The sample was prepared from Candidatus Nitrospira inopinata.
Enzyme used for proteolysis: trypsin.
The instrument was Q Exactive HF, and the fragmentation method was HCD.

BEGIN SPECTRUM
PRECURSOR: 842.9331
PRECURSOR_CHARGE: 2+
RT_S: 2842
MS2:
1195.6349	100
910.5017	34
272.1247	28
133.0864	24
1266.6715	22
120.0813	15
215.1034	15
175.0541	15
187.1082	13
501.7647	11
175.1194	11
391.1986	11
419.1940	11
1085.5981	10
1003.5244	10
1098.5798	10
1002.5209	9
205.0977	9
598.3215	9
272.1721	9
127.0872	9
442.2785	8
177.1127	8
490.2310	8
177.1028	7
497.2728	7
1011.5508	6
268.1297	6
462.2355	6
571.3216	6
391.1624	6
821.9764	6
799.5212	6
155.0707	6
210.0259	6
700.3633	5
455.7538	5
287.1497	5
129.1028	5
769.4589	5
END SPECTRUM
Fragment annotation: [(175.1194, "y1+"), (272.1721, "y2+"), (442.2785, "y4+"), (571.3216, "y5+"), (700.3633, "y6+"), (910.5017, "y8+"), (455.7538, "y8++"), (1011.5508, "y9+"), (1098.5798, "y10+"), (1195.6349, "y11+"), (598.3215, "y11++"), (1266.6715, "y12+"), (215.1034, "b2+"), (272.1247, "b3+"), (419.1940, "b4+"), (490.2310, "b5+"), (497.2728, "y9-H2O++"), (187.1082, "a2+"), (391.1986, "a4+"), (462.2355, "a5+"), (177.1028, "GF-CO internal"), (205.0977, "GF internal"), (120.0813, "Imm-F")]
Peptide candidates:
* DVGFAPSTPIEEGIPR (confidence 99%)
Mods: none; Elemental formula: C75H117N19O25; Monoisotopic mass: 1683.8468 Da; Cleavages seen: 12 of 15; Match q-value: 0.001; Source protein: Uncharacterized 37.6 kDa protein in cld 5'region (NITINOP_1650, A0A0S4KQA8); Protein positions: 314-329